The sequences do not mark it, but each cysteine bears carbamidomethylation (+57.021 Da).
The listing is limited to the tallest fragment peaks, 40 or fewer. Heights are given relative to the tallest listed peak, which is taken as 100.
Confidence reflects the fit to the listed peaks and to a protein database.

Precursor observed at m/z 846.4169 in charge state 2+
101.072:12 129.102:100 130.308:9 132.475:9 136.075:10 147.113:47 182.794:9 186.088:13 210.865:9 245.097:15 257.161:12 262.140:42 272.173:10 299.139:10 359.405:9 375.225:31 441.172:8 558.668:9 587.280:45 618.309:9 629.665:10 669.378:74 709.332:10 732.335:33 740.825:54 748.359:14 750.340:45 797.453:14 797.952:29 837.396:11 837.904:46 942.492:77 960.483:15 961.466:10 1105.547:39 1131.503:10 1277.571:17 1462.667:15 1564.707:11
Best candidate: KTGQGDYPLNNELDK
ID confidence: 99%
PTMs: none
Formula: C72H114N20O27
Theoretical neutral mass: 1690.8162 Da
Explained intensity: 61%
Source protein: E3 UFM1-protein ligase 1 (UFL1, O94874)
Protein positions: 745-759
Observed mass: 1690.819 Da
Stretches of unproven order: K1-T2, G3-D6, P8-L9, N11-E12
Interpreted peaks:
mz,ion
147.113,y1
262.140,y2
375.225,y3
618.309,y5
942.492,y8
1105.547,y9
1462.667,y13
587.280,b6
750.340,b7
960.483,b9
129.102,y1-H2O
732.335,b7-H2O
837.904,precursor-NH3 2+
186.088,int(GQ)
101.072,imm Q
136.075,imm Y

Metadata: Biological source: Homo sapiens. Conditions of this sample: material: cell line; strain: OVCA433. Protease for the digest: trypsin. How were the ions fragmented? By HCD.